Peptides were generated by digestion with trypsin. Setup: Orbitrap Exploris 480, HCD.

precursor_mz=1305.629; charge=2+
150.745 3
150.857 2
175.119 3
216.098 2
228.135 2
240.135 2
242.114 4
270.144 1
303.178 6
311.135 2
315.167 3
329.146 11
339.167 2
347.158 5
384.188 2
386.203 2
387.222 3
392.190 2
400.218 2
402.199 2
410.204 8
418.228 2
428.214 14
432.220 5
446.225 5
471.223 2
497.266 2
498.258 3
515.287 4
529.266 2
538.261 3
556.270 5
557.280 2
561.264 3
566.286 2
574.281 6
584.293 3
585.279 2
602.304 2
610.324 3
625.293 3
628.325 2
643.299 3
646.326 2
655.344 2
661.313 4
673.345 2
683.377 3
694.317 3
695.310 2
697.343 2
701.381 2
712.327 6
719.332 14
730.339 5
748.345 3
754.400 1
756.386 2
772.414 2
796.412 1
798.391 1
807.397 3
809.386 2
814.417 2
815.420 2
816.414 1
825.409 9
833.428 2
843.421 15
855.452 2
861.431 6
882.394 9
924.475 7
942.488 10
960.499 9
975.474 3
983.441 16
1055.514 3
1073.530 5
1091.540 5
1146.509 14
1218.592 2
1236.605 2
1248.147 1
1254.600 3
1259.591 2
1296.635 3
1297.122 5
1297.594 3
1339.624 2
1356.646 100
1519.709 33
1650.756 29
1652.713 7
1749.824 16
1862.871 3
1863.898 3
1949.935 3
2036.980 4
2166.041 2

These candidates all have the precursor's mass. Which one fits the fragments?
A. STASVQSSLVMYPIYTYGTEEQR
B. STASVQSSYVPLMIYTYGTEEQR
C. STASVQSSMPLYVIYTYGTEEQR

A - STASVQSSLVMYPIYTYGTEEQR.

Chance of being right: 99%
Peaks accounted for: 175.12 y1 +R | 303.18 y2 +Q | 432.22 y3 +E | 561.26 y4 +E | 719.33 y6 +GT | 882.39 y7 +Y | 983.44 y8 +T | 1146.51 y9 +Y | 1259.59 y10 +I | 1356.65 y11 +P | 1519.71 y12 +Y | 1650.76 y13 +M | 1749.82 y14 +V | 1949.94 y16 +SL | 975.47 y16^2 | 2036.98 y17 +S | 347.16 b4 | 446.23 b5 +V | 574.28 b6 +Q | 661.31 b7 +S | 748.35 b8 +S | 861.43 b9 +L | 960.50 b10 +V | 1091.54 b11 +M | 1254.60 b12 +Y | 1339.62 y11-17 | 242.11 b3-18 | 329.15 b4-18 | 428.21 b5-18 | 556.27 b6-18 | 643.30 b7-18 | 730.34 b8-18 | 843.42 b9-18 | 942.49 b10-18 | 1073.53 b11-18 | 1236.61 b12-18 | 418.23 a5 | 1297.12 parent-17^2 | 216.10 int(QS) | 228.14 int(VQ) | 315.17 int(SVQ) | 386.20 int(ASVQ) | 387.22 int(SSLV) | 402.20 int(SVQS)